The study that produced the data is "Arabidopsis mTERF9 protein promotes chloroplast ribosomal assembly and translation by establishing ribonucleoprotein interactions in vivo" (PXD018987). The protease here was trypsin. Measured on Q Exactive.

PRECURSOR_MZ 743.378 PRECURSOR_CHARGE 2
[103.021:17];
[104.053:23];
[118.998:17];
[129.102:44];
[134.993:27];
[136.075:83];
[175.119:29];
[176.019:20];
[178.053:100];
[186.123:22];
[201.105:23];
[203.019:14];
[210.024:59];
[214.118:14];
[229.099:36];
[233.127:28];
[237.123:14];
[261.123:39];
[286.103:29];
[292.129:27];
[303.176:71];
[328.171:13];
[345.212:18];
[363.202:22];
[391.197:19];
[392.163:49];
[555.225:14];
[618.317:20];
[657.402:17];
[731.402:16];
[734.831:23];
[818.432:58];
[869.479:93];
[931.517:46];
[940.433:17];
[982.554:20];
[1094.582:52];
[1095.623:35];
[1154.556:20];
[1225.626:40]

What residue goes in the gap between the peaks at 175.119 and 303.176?
The match is glutamine (Q): gap 128.057, residue mass 128.059.

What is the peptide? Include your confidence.
YPMYLSLSLDQR (confidence 99%)

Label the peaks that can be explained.
175.12	y1
303.18	y2
618.32	y5
731.40	y6
818.43	y7
931.52	y8
1094.58	y9
1225.63	y10
261.12	b2
392.16	b3
555.23	b4
233.13	a2
201.11	PM-CO internal
229.10	PM internal
104.05	immonium M
136.08	immonium Y

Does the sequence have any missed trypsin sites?
No, none.

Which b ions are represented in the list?
b2, b3 and b4.

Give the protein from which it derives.
Transcription termination factor MTERF9, chloroplastic (MTERF9, Q9FM80), residues 422 to 433 (other genes whose proteins hold it: 3).

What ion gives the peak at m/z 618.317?
The m/z 618.317 peak is y5, meaning the last 5 residues (SLDQR), charge 1+.